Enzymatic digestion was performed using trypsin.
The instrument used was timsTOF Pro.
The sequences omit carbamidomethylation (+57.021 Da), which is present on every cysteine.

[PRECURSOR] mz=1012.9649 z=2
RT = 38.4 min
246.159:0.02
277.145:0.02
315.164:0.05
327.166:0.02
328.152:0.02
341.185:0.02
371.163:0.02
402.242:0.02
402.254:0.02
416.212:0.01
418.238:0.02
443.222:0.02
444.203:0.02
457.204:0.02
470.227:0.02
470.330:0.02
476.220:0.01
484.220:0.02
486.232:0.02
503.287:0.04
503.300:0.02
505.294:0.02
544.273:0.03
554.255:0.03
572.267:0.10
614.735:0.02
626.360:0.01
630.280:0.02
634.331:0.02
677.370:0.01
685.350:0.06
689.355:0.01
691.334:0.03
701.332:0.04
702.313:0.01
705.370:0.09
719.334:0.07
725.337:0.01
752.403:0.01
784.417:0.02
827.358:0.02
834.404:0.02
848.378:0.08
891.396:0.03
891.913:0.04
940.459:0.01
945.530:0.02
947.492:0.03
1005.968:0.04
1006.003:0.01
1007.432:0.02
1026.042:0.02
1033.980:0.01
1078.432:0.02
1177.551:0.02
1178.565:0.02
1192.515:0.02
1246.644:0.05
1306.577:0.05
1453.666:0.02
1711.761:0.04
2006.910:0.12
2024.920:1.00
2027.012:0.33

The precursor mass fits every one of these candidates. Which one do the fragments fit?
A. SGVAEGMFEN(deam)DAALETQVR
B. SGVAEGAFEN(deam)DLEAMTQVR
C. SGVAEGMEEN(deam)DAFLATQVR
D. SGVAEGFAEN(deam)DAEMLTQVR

Option: B; peptide: SGVAEGAFEN(deam)DLEAMTQVR. The matched b and y ions number 5 for A, 16 for B, 5 for C and 11 for D.

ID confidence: 0.95
What each peak is:
315.164  b4
402.242  y3
416.212  a5
444.203  b5
503.300  y4
544.273  a7
554.255  b7-18
572.267  b7
634.331  y5
691.334  a8
701.332  b8-18
705.370  y6
719.334  b8
834.404  y7
848.378  b9
891.396  y16(2+)
947.492  y8
1078.432  b11
1177.551  y10
1306.577  y11
1453.666  y12
2024.920  p